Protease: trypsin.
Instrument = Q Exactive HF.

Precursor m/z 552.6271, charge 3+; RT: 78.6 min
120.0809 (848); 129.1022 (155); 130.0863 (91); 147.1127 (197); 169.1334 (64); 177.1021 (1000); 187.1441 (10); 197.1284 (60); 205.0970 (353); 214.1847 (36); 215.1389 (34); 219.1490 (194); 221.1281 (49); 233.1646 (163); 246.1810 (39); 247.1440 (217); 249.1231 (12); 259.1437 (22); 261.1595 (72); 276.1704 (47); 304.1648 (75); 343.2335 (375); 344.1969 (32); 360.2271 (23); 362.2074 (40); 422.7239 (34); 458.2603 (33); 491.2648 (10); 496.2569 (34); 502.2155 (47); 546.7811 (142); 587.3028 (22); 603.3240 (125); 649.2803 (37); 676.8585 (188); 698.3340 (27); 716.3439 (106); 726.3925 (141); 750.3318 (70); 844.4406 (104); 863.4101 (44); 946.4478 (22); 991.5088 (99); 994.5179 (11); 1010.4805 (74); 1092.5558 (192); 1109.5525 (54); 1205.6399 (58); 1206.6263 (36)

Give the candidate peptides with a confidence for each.
GFVFITFKEEDPVK
Estimated probability: 99%
Lower-ranked matches: -

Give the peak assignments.
mz,ion
147.11,y1 +K
246.18,y2 +V
343.23,y3 +P
458.26,y4 +D
587.30,y5 +E
716.34,y6 +E
844.44,y7 +K
422.72,y7(2+)
991.51,y8 +F
496.26,y8(2+)
1092.56,y9 +T
546.78,y9(2+)
1205.64,y10 +I
603.32,y10(2+)
676.86,y11(2+) +F
726.39,y12(2+) +V
205.10,b2 +GF
304.16,b3 +V
129.10,y1-H2O
130.09,y1-NH3
698.33,y6-H2O
177.10,a2
276.17,a3
169.13,PV-CO internal
187.14,IT-CO internal
197.13,PV internal
215.14,IT internal
219.15,FV-CO internal
221.13,TF-CO internal
233.16,FI-CO internal
247.14,FV internal
249.12,TF internal
261.16,FI internal
344.20,FIT-H2O internal
360.23,VFI internal
362.21,FIT internal
502.22,KEED internal
120.08,imm(F)

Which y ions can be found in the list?
y1, y2, y3, y4, y5, y6, y7, y8, y9, y10, y11 and y12.